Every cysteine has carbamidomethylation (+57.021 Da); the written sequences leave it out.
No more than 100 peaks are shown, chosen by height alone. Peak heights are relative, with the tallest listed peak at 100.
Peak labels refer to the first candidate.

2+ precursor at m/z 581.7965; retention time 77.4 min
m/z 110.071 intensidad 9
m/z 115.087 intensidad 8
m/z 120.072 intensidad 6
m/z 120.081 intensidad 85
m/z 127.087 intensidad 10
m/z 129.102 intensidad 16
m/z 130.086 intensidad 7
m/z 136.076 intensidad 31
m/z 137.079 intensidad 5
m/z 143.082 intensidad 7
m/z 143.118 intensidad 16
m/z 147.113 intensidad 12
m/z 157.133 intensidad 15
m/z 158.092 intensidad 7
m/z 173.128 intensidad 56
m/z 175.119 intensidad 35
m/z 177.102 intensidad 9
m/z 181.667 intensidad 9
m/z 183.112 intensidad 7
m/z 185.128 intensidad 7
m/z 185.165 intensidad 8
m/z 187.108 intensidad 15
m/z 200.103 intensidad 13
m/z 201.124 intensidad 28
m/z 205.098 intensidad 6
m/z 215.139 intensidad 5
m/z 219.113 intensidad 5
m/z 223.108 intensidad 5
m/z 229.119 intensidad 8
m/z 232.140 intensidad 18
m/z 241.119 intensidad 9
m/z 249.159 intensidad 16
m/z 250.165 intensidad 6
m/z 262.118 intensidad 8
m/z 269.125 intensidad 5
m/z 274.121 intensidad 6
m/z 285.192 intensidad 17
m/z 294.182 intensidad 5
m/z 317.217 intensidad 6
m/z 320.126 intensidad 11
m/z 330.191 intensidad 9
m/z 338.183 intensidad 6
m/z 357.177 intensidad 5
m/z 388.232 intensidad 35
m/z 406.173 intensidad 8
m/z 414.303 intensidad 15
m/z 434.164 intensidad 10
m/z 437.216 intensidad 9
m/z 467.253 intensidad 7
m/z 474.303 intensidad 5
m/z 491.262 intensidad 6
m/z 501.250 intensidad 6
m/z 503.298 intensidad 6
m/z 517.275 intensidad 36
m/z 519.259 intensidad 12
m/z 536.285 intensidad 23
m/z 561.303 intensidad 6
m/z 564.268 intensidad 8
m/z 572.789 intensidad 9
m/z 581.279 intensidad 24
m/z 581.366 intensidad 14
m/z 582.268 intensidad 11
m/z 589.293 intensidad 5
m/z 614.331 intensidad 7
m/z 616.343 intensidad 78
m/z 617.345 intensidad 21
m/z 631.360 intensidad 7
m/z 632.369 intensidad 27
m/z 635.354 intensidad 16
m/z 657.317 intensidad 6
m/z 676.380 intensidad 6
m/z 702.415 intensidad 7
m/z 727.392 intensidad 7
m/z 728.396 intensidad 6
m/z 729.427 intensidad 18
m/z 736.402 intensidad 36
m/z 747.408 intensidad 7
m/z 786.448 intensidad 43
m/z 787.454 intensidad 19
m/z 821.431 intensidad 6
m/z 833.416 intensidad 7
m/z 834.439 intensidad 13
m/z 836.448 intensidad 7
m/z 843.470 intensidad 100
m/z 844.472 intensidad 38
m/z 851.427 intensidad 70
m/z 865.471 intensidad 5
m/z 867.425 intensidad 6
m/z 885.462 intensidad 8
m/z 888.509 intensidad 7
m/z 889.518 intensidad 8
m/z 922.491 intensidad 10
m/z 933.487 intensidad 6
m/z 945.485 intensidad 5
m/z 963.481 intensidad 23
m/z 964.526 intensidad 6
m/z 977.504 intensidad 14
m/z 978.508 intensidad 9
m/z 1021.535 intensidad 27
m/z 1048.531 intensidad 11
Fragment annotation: 175.119 y1, 232.140 y2, 388.232 y4, 517.275 y5, 616.343 y6, 729.427 y7, 786.448 y8, 843.470 y9, 320.126 b3, 434.164 b5, 158.092 y1-NH3, 406.173 a5, 572.789 parent-H2O²⁺, 262.118 int(GFG), 120.081 imm F, 617.345 y6 M+1, 787.454 y8 M+1, 844.472 y9 M+1
Peptide call: DGFGGIVEGVGR
Confidence: 99%
Not ruled out: none
Formula: C50H79N15O17
Matched intensity: 38%
Backbone bonds with an ion: 8 of 11
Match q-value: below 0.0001
Taxon: Mycobacterium tuberculosis

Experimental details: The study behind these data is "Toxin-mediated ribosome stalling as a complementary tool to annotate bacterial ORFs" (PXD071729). Sample: Mycobacterium tuberculosis H37Rv. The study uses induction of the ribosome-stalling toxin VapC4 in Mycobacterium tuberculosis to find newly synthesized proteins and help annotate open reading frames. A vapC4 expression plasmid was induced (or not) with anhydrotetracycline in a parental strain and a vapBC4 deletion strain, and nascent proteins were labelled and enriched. The digesting enzyme was trypsin. Spectra were acquired on Orbitrap Eclipse.